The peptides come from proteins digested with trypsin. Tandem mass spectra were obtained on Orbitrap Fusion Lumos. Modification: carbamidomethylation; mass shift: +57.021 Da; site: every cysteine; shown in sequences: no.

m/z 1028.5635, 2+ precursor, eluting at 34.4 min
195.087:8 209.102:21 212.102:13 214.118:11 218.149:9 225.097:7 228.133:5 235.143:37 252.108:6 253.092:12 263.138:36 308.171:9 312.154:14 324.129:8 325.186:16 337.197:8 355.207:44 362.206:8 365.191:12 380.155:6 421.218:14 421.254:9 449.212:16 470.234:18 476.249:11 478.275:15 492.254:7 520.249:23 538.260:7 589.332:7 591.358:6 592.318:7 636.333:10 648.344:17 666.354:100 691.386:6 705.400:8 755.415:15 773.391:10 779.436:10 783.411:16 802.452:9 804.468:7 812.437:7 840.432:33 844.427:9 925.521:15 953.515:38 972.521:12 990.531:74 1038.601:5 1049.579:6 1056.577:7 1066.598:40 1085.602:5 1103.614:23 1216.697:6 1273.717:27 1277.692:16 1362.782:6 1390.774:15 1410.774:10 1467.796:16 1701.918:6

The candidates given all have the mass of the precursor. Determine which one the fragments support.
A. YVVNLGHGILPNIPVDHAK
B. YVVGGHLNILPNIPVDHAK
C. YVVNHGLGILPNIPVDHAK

Answer: A (YVVNLGHGILPNIPVDHAK).

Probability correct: 99%
Ions assigned: {"666.35": "y6", "990.53": "y9", "355.21": "y3", "1066.60": "b10", "953.52": "b9", "235.14": "a2", "263.14": "b2", "840.43": "b8", "1273.72": "y12", "1103.61": "y10", "520.25": "int. PVDHA", "209.10": "int. HA", "470.23": "y4", "648.34": "y6-H2O", "1277.69": "b12", "325.19": "int. LPN", "449.21": "int. PVDH", "1467.80": "y14", "783.41": "b7", "1390.77": "b13", "925.52": "a9", "755.42": "a7", "312.15": "int. PVD", "212.10": "int. PN", "972.52": "y9-H2O", "365.19": "int. LGHG", "253.09": "int. DH", "214.12": "int. VN", "476.25": "b4", "1410.77": "y13", "636.33": "int. PNIPVD", "779.44": "y7", "218.15": "y2", "308.17": "int. LGH", "421.25": "int. HGIL", "362.21": "b3", "195.09": "int. GH", "324.13": "int. DHA", "337.20": "y3-H2O", "225.10": "int. DH-CO", "589.33": "b5", "812.44": "a8", "252.11": "int. GHG", "1701.92": "b16", "1362.78": "a13", "1216.70": "y11", "1049.58": "b10-NH3", "1085.60": "y10-H2O", "1038.60": "a10", "228.13": "int. NL"}